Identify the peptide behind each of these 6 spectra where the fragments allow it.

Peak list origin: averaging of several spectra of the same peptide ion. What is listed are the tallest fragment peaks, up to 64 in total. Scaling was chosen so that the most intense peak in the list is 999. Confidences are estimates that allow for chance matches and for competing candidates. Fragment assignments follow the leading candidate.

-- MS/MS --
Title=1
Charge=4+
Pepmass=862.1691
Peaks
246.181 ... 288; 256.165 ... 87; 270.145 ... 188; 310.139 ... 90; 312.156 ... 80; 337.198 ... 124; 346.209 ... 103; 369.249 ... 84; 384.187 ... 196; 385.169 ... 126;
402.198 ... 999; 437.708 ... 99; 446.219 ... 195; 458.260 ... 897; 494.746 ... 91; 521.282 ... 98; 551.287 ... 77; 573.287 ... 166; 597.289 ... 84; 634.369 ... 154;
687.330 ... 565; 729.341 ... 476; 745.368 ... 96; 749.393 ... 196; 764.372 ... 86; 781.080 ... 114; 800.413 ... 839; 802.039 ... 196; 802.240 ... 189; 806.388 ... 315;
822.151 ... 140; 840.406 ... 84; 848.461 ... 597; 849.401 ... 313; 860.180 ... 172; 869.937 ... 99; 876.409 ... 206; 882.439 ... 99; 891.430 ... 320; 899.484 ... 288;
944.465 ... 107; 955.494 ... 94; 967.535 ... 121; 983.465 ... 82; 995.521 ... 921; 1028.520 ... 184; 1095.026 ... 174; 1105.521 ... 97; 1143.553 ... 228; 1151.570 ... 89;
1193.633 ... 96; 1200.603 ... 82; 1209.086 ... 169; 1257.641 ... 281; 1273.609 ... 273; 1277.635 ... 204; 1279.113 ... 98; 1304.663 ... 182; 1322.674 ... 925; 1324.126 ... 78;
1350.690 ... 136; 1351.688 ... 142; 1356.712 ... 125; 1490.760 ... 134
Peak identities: 246.181 y2 | 458.260 y4 | 573.287 y5 | 337.198 b3 | 891.430 b8 | 446.219 b8++ | 494.746 b9++ | 551.287 b10++ | 869.937 b15++ | 1095.026 b19++ | 1151.570 b20++ | 1209.086 b21++ | 806.388 b21+++ | 1273.609 b22++ | 849.401 b22+++ | 437.708 b8-NH3++ | 312.156 int. PDV
Top hit: HAKPEEQAPIYSHIHFTSDLDEVLN[Deamidated]DPDVK - 90%
Mods: deamidation on N25; Molecular formula: C153H229N39O52; Cleavages seen: 12 of 29; From protein: Uncharacterized oxidoreductase YhhX (yhhX, P46853); Residues the ladder does not order: H1-K3, P4-A8, Y11-H15, F16-D19, V23-N25, P27-D28, V29-K30

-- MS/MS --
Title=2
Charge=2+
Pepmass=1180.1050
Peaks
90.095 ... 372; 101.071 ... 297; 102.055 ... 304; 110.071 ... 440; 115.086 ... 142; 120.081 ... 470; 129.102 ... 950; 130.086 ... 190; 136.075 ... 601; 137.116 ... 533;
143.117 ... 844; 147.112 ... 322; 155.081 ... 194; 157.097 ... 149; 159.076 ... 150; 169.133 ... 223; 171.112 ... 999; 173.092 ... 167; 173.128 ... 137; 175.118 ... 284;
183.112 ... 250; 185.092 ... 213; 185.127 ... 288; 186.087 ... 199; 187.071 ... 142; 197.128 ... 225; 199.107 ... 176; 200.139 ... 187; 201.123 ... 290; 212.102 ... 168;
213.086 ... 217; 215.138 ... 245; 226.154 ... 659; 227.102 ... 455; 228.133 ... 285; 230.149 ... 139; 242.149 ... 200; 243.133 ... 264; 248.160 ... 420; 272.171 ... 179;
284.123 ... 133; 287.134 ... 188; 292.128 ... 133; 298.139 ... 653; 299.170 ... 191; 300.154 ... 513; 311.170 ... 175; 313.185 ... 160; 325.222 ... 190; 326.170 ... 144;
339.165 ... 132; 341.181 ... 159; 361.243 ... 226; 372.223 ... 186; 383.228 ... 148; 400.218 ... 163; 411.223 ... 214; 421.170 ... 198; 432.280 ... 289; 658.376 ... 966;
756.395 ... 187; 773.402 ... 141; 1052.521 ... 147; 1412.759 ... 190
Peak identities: 147.112 y1 | 248.160 y2 | 361.243 y3 | 432.280 y4 | 658.376 y6 | 773.402 y7 | 1412.759 y13 | 171.112 b2 | 300.154 b3 | 129.102 y1-H2O | 130.086 y1-NH3 | 230.149 y2-H2O | 143.117 a2 | 228.133 int. VGA | 287.134 int. GATG | 298.139 int. PEA | 325.222 int. PKV | 341.181 int. DPK | 411.223 int. PEAL | 421.170 int. TGFD | 102.055 Imm-E | 120.081 Imm-F
Top hit: GLEVGATGFDPKVSLDDPEALTK - 90%
Mods: none; Molecular formula: C104H167N25O37; Cleavages seen: 9 of 22; From protein: Carbamoyl phosphate synthase large chain (carB, P00968); Residues the ladder does not order: G1-L2, V4-D10, P11-D16, P18-E19

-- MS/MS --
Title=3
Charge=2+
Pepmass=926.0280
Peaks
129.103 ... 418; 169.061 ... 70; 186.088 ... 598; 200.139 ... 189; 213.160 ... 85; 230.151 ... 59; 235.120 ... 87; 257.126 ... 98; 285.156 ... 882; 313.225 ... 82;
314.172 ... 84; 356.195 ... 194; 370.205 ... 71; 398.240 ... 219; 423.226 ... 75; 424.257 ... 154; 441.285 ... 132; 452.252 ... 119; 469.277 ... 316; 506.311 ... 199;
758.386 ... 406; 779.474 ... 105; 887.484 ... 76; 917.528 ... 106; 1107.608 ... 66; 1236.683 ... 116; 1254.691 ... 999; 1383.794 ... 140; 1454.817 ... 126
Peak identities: 423.226 y3 | 758.386 y6 | 1254.691 y11 | 186.088 b2 | 285.156 b3 | 398.240 b4 | 469.277 b5 | 1236.683 y11-H2O | 169.061 b2-NH3 | 452.252 b5-NH3 | 441.285 a5 | 200.139 int. AK | 213.160 int. VL | 230.151 int. TK | 235.120 int. PH | 313.225 int. LAK
Top hit: GQVLAKPGTIKPHTKFE - 90%
Mods: none; Molecular formula: C85H139N23O23; Cleavages seen: 7 of 16; Residues the ladder does not order: G1-Q2, P7-K11, P12-T14, K15-E17

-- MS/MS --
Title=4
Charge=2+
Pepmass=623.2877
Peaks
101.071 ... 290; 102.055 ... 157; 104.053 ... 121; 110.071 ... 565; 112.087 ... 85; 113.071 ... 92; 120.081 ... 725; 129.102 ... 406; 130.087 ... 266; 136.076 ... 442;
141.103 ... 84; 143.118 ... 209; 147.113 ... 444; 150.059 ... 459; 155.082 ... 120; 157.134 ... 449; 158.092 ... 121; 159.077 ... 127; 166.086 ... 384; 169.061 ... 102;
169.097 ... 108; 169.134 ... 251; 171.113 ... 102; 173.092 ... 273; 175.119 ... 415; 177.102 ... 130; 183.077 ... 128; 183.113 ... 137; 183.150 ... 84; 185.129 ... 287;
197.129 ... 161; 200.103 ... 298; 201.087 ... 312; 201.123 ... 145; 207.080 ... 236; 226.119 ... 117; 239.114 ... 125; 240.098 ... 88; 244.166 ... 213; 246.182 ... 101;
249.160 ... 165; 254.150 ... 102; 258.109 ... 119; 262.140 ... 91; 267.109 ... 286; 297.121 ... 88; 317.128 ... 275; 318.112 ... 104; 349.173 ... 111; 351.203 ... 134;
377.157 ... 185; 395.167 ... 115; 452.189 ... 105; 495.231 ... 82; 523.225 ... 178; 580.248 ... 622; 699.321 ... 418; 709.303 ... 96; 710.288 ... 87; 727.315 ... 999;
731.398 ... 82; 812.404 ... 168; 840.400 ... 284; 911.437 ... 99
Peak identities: 150.059 y1 | 207.080 y2 | 267.109 b2 | 395.167 b3 | 452.189 b4 | 523.225 b5 | 580.248 b6 | 727.315 b7 | 840.400 b8 | 911.437 b9 | 317.128 y3-H2O | 318.112 y3-NH3 | 377.157 b3-H2O | 709.303 b7-H2O | 710.288 b7-NH3 | 239.114 a2 | 495.231 a5 | 699.321 a7 | 812.404 a8 | 101.071 Imm-Q | 102.055 Imm-E | 104.053 Imm-M | 110.071 Imm-H | 120.081 Imm-F
Top hit: HEQGAGFIAQGM - 99%
Mods: none; Molecular formula: C53H80N16O17S; Cleavages seen: 10 of 11; From protein: Acetolactate synthase isozyme 1 large subunit (ilvB, P08142); Residues the ladder does not order: H1-E2

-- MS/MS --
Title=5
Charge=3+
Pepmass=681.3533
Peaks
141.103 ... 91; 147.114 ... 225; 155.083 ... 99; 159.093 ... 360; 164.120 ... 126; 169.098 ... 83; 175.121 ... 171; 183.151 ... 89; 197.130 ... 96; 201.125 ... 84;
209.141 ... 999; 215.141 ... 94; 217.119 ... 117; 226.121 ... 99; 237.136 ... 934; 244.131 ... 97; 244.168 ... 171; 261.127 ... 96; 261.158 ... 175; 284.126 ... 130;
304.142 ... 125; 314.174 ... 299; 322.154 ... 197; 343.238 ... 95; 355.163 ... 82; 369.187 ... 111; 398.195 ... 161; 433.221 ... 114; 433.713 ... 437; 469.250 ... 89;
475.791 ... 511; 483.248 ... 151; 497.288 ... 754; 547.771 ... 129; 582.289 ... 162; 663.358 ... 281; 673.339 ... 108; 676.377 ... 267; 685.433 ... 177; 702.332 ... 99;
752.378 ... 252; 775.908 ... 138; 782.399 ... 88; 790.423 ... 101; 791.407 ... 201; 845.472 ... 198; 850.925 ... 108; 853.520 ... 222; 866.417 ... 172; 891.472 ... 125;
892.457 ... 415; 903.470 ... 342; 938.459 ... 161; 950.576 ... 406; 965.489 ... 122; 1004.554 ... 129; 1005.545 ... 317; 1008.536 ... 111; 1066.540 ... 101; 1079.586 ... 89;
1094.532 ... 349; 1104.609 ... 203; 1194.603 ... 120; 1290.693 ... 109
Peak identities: 147.114 y1 | 676.377 y6 | 791.407 y7 | 892.457 y8 | 1005.545 y9 | 1104.609 y10 | 1290.693 y11 | 775.908 y13++ | 903.470 y16++ | 237.136 b2 | 752.378 b7 | 938.459 b8 | 209.141 a2 | 702.332 int. PGTPYW | 159.093 Imm-W
Top hit: HVPGTPYWVITN[Deamidated]TNTGRK - 95%
Mods: deamidation on N12; Molecular formula: C92H140N26O27; Cleavages seen: 9 of 17; From protein: Negative modulator of initiation of replication (seqA, P0AFY8); Residues the ladder does not order: H1-V2, P3-T5, P6-Y7, T13-R17

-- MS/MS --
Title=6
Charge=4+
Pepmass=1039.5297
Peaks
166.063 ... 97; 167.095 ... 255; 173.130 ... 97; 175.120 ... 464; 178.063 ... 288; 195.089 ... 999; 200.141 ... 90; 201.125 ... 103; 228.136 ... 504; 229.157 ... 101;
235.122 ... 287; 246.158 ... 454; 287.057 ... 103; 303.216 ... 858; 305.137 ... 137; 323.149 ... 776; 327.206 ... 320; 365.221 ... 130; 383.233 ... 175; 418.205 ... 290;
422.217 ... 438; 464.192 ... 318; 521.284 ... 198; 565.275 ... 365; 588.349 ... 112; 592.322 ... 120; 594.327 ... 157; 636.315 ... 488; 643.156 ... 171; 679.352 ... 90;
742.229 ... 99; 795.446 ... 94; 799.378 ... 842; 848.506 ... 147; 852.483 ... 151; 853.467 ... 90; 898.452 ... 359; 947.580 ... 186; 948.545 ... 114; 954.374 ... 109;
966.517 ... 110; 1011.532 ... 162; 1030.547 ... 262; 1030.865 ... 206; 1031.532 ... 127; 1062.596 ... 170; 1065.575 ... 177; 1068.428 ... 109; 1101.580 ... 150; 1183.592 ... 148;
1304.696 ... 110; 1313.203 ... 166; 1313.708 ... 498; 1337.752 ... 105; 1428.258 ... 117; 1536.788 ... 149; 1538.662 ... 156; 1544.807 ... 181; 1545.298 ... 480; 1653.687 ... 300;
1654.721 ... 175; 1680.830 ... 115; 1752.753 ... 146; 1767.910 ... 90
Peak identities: 175.120 y1 | 303.216 y2 | 588.349 y5 | 848.506 y7 | 947.580 y8 | 1062.596 y9 | 1337.752 y11 | 1767.910 y15 | 1313.708 y23++ | 1030.865 y27+++ | 195.089 b2 | 323.149 b3 | 422.217 b4 | 521.284 b5 | 592.322 b6 | 679.352 b7 | 966.517 b10 | 1065.575 b11 | 1101.580 b21++ | 1304.696 y23-H2O++ | 1536.788 y27-H2O++ | 305.137 b3-H2O | 418.205 b9-H2O++ | 167.095 a2 | 173.130 int. SL-CO | 200.141 int. QV-CO | 201.125 int. SL | 228.136 int. QV | 235.122 int. PH | 327.206 int. QVV
Top hit: GHQVVASSSLVPHN[Deamidated]DPTLLFTN[Deamidated]AGMNQFKDVFLGLDKR - 55%; or GHQVVASSSLVPHN[Deamidated]DPTLLFTNAGMN[Deamidated]QFKDVFLGLDKR - 35%
Same sequence; the site is what is uncertain.
From protein: Alanine--tRNA ligase (alaS, P00957)

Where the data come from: Biological source: Escherichia coli. Fragment ions were generated by HCD.